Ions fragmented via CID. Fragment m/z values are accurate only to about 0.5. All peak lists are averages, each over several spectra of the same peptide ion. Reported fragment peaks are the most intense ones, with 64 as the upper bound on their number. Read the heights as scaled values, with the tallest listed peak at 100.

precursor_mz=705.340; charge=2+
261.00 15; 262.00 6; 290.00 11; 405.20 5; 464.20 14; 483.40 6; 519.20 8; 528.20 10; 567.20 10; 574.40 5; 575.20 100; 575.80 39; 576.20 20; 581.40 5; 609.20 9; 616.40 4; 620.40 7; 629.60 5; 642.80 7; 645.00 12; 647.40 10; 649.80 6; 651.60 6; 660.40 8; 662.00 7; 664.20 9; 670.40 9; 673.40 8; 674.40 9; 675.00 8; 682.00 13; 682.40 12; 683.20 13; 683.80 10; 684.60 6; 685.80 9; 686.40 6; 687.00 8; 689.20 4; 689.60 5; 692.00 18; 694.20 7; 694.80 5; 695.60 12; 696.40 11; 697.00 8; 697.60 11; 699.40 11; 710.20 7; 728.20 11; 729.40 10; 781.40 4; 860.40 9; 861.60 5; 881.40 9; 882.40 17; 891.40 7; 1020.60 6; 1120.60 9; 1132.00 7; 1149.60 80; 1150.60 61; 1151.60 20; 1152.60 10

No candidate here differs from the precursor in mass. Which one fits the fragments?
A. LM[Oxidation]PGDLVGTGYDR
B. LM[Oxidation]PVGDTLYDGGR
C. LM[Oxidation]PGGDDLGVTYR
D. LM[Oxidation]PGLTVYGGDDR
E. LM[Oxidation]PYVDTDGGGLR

D

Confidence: 0.99
Labelled peaks: 261.00 b(2); 290.00 y(2); 405.20 y(3); 519.20 y(5); 528.20 b(5); 575.20 y(11) 2+; 664.20 y(6)-H2O; 682.00 y(6); 710.20 b(7)-H2O; 728.20 b(7); 781.40 y(7); 882.40 y(8); 891.40 b(8); 1120.60 b(11); 1149.60 y(11); 1150.60 y(11) 13C